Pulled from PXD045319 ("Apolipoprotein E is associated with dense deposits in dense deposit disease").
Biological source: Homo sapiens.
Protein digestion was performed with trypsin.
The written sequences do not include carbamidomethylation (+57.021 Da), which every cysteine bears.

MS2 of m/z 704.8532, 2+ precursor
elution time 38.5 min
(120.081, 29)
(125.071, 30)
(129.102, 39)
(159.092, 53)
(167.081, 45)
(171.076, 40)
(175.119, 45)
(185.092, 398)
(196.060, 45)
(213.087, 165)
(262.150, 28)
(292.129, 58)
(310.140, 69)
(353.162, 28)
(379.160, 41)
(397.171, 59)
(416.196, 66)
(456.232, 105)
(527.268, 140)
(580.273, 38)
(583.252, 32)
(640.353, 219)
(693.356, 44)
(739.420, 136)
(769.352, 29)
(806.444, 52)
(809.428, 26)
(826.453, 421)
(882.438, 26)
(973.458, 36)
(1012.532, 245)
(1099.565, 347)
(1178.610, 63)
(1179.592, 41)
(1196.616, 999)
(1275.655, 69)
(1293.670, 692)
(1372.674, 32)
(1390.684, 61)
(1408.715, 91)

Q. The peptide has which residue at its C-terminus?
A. Residue: arginine (R).

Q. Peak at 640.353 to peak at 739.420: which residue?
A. The step is 99.067; valine (V) has residue mass 99.068 and matches it.

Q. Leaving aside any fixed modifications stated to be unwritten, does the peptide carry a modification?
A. Nope.

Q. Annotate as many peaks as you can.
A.
1196.616,y11
1293.670,y12
826.453,y8
185.092,a2
1099.565,y10
1012.532,y9
640.353,y6
213.087,b2
527.268,y5
739.420,y7
456.232,y4
1275.655,y12-H2O
310.140,b3
1178.610,y11-H2O
397.171,b4
292.129,b3-H2O
159.092,Imm-W
175.119,y1
379.160,b4-H2O
1179.592,y11-NH3
583.252,b5
769.352,b7
262.150,y2
882.438,b8
809.428,y8-NH3

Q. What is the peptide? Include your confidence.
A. DPPSWSVLAGHSR
Conf.: very strong

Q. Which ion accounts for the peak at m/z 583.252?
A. That peak, m/z 583.252, is b5: the first 5 residues (DPPSW), charge 1+.

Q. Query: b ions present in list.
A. b2, b3, b4, b5, b7 and b8.

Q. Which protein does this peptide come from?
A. Talin-1 (TLN1, Q9Y490), residues 1626 to 1638.